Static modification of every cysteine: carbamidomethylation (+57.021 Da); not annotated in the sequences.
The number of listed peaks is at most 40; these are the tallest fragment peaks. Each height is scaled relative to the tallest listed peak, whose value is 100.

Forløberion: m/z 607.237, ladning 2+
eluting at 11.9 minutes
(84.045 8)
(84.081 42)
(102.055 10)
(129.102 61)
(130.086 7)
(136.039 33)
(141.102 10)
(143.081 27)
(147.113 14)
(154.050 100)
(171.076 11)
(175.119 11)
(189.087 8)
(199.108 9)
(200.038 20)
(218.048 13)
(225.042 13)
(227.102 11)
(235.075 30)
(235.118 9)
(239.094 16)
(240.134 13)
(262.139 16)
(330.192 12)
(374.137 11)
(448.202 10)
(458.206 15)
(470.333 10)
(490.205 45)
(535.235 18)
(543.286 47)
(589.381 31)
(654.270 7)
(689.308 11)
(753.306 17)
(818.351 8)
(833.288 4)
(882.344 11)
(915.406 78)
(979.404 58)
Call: SM[+15.9949]PEM[+15.9949]ASGEDK
Certainty: 0.99
Could also be: nothing close
Modified residues: oxidation on M2 and oxidation on M5
Molecular formula: C46H76N12O22S2
Theoretical neutral mass: 1212.4639 Da
Bond coverage: 7 of 10
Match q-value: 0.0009
Stretches of unproven order: S1-M2, M5-A6, G8-E9
Annotation: 84.045 imm(E-H2O), 84.081 imm(K-NH3), 102.055 imm(E), 129.102 y(1)-H2O, 130.086 y(1)-NH3, 147.113 y(1), 171.076 b(2)-CH4SO, 235.075 b(2), 262.139 y(2), 374.137 M[+15.9949]PE internal, 448.202 y(4), 458.206 y(9)-CH4SO++, 490.205 y(9)++, 535.235 y(5), 689.308 y(7)-CH4SO, 753.306 y(7), 818.351 y(8)-CH4SO, 882.344 y(8), 915.406 y(9)-CH4SO, 979.404 y(9)

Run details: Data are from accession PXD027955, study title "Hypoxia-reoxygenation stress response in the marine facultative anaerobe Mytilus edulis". Material from Mytilus edulis was analysed. Sample details: material: digestive gland mitochondria; extract: phosphoprotein enrichment; treatment: normoxic control. Digestion enzyme: trypsin. Mass spectrometer: Q Exactive.